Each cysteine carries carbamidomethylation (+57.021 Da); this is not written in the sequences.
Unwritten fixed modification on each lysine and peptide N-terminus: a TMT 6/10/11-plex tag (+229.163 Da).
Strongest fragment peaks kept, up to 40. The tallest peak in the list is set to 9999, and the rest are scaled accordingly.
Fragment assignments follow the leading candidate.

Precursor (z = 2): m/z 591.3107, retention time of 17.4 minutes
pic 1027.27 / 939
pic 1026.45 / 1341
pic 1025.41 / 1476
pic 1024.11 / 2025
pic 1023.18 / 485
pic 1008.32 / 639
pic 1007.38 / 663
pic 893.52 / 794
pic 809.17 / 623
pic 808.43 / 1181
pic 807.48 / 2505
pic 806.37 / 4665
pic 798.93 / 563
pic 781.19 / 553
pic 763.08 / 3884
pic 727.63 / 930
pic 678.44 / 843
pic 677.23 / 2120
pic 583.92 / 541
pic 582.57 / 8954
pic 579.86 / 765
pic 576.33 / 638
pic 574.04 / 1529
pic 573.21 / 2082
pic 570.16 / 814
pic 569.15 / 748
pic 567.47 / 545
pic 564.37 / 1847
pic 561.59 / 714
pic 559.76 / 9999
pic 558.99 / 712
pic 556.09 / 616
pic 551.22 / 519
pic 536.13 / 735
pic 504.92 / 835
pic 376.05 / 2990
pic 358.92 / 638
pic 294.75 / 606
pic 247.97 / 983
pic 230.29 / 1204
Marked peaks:
y3 +SNR	376.05
y4 +E	504.92
y6 +YI	781.19
b3 +GNY	564.37
b4 +I	677.23
b5 +E	806.37
b6 +S	893.52
b7 +N	1007.38
a3	536.13
p-H2O++	582.57
b5 13C	807.48
Peptide: GNYIESNR [confident, 99%]
Modifications: only the fixed ones | Formula: C47[13C]4H81N14[15N]O17 | Monoisotopic mass: 1180.6039 Da | Error: +2.5 ppm | Matched intensity: 41% | Backbone bonds with an ion: 6 of 7 | Measured neutral mass: 1180.607 Da | Order not shown by the fragments: G1-N2

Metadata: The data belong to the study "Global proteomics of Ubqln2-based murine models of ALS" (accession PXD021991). The study covers Homo sapiens and Mus musculus. Sample details: material: hippocampus; tmt channels: Ubqln2 knockout and wild type littermates mixed; method: TMT10-plex SPS-MS3, Orbitrap Fusion; fraction: 10. The sample was digested using trypsin. Precursor fragmentation: CID. Fragment tolerance: 0.5 m/z.